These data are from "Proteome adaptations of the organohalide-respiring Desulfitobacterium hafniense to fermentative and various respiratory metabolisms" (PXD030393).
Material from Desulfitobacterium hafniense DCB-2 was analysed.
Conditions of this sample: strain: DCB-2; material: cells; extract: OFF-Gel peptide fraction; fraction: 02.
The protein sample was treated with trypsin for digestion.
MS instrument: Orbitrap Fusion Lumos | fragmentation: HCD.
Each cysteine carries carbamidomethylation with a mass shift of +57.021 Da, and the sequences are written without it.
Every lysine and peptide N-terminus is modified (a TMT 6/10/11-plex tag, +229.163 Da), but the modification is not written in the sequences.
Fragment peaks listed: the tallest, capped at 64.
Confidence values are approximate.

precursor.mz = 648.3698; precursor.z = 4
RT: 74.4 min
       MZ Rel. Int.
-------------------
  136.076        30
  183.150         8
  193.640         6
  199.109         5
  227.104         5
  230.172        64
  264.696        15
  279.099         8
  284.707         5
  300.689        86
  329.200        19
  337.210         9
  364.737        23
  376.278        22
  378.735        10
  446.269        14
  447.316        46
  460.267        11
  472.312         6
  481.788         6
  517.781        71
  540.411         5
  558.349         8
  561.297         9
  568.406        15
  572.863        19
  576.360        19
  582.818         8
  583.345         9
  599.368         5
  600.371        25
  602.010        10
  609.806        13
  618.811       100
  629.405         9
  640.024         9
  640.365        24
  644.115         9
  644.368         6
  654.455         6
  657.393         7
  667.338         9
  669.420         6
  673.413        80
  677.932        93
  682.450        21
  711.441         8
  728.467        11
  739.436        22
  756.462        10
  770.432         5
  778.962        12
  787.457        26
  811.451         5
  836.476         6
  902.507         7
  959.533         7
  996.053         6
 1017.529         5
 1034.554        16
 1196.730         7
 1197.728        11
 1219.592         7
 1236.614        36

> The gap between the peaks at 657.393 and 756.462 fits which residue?
A difference of 99.069 is observed; it matches valine (V), residue mass 99.068.

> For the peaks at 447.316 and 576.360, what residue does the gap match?
For a gap of 129.044, the match is glutamate (E), with residue mass 129.043.

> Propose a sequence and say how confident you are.
RVDGVYDSDPLKNPEAK [very strong]

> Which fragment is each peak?
y1 at 376.278, y2 at 447.316, y3 at 576.360, y4 at 673.413, y4^2 at 337.210, y5 at 787.457, y6^2 at 572.863, y7^2 at 629.405, y8^2 at 677.932, y10^2 at 778.962, y11^2 at 836.476, y14^2 at 996.053, b1^2 at 193.640, b3 at 600.371, b3^2 at 300.689, b4 at 657.393, b4^2 at 329.200, b5 at 756.462, b5^2 at 378.735, b6^2 at 460.267, b7 at 1034.554, b7^2 at 517.781, b8^2 at 561.297, b9 at 1236.614, b9^2 at 618.811, b10^2 at 667.338, b12^2 at 902.507, b12^3 at 602.010, b13^2 at 959.533, b13^3 at 640.024, y3-H2O at 558.349, y5-NH3 at 770.432, y8-NH3^2 at 669.420, b3-NH3 at 583.345, b4-NH3 at 640.365, b5-NH3 at 739.436, b7-NH3 at 1017.529, b9-NH3 at 1219.592, b9-H2O^2 at 609.806, a5 at 728.467, precursor-NH3^4 at 644.115, int PE-CO at 199.109, int PE at 227.104, int YD at 279.099, int KN at 472.312, int PLK at 568.406, int PLKN at 682.450, imm(Y) at 136.076, tag ion at 230.172, precursor-NH3^4+i at 644.368

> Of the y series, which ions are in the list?
y1, y2, y3, y4, y5, y6, y7, y8, y10, y11 and y14.

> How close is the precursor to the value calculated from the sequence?
theoretical_mz=648.3666; error=+5.0 ppm.

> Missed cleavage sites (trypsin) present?
No cut occurred after R1 and K12, so the count is 2.